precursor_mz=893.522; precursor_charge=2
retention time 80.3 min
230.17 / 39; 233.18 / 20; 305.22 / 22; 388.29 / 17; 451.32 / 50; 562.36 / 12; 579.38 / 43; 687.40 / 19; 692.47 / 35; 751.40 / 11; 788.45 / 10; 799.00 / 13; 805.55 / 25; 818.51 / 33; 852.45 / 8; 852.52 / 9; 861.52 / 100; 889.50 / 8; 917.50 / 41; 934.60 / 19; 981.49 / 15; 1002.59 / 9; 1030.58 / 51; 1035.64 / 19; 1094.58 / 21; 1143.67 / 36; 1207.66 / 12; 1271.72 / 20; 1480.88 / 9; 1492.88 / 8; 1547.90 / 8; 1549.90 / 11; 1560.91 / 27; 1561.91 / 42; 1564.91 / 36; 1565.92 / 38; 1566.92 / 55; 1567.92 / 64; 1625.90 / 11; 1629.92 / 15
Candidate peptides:
1) (+42.01)-M(+15.99)EK(+304.21)TELIQK(+304.21) - secure
PTMs: acetylation on the N-terminus, oxidation on M1, a TMTpro tag on K3 and a TMTpro tag on K9 | Bond coverage: 7 of 8 | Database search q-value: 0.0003 | Protein: 14-3-3 protein theta (Ywhaq, P68254) | Protein positions: 1-9 | Residues whose order the peaks leave open: E2-K3
Peak labels: 305.22: whole tag | 451.32: y1 | 562.36: y2-NH3 | 579.38: y2 | 687.40: b3-CH4SO | 692.47: y3 | 751.40: b3 | 788.45: b4-CH4SO | 799.00: y8 2+ | 805.55: y4 | 852.45: b4 | 861.52: prec-CH4SO 2+ | 917.50: b5-CH4SO | 934.60: y5 | 981.49: b5 | 1030.58: b6-CH4SO | 1035.64: y6 | 1094.58: b6 | 1143.67: b7-CH4SO | 1207.66: b7 | 1271.72: b8-CH4SO

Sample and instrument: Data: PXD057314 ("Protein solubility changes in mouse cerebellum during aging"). Organism(s): Mus musculus. The sample: run type: fraction series; material: cerebellum; fraction: 64. Protein cleavage by trypsin. Recorded with HCD fragmentation (instrument: Orbitrap Exploris 480).